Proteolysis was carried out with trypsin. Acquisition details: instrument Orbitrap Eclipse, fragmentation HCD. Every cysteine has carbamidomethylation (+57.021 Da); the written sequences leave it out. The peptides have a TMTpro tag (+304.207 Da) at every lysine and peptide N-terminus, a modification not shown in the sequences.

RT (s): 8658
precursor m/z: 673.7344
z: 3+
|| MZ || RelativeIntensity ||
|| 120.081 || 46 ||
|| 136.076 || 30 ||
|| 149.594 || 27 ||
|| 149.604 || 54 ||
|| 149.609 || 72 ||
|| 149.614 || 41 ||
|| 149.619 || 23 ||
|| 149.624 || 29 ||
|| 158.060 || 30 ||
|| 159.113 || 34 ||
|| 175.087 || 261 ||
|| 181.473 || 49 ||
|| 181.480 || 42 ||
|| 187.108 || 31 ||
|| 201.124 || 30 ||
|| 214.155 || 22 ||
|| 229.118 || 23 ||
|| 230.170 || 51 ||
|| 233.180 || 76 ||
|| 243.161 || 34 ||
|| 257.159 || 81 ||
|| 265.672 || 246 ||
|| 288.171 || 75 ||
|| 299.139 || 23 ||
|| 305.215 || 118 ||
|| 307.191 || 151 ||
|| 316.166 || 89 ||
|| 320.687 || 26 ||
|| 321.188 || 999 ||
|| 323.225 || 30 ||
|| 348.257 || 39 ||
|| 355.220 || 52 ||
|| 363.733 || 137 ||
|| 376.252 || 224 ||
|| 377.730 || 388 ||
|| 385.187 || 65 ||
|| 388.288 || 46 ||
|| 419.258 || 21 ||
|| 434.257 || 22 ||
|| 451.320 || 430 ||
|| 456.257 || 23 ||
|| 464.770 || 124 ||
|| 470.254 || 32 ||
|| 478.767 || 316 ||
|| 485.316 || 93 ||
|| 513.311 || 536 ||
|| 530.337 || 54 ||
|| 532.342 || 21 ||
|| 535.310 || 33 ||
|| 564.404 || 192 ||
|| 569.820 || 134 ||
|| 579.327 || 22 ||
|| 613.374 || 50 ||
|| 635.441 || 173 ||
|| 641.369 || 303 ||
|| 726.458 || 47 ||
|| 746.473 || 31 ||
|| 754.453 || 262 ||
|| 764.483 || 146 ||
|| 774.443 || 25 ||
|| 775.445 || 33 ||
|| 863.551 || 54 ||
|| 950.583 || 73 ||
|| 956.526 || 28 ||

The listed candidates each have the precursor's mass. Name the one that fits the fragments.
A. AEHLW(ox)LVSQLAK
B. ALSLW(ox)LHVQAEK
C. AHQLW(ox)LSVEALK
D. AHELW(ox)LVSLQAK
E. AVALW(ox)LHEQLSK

Option C, AHQLW(ox)LSVEALK. For the b and y ions, the match counts are 3 for A, 2 for B, 17 for C, 4 for D and 2 for E.

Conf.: fairly confident
Explained peaks: 451.320 -> y(1); 564.404 -> y(2); 635.441 -> y(3); 764.483 -> y(4); 863.551 -> y(5); 950.583 -> y(6); 532.342 -> y(7)²⁺; 376.252 -> b(1); 513.311 -> b(2); 257.159 -> b(2)²⁺; 641.369 -> b(3); 321.188 -> b(3)²⁺; 754.453 -> b(4); 377.730 -> b(4)²⁺; 956.526 -> b(5); 478.767 -> b(5)²⁺; 535.310 -> b(6)²⁺; 746.473 -> y(4)-H2O; 470.254 -> b(5)-NH3²⁺; 569.820 -> b(7)-H2O²⁺; 348.257 -> a(1); 485.316 -> a(2); 613.374 -> a(3); 726.458 -> a(4); 159.113 -> int. SV-CO; 187.108 -> int. SV; 201.124 -> int. LS; 229.118 -> int. VE; 288.171 -> int. LW(ox)-CO; 316.166 -> int. LW(ox); 305.215 -> whole tag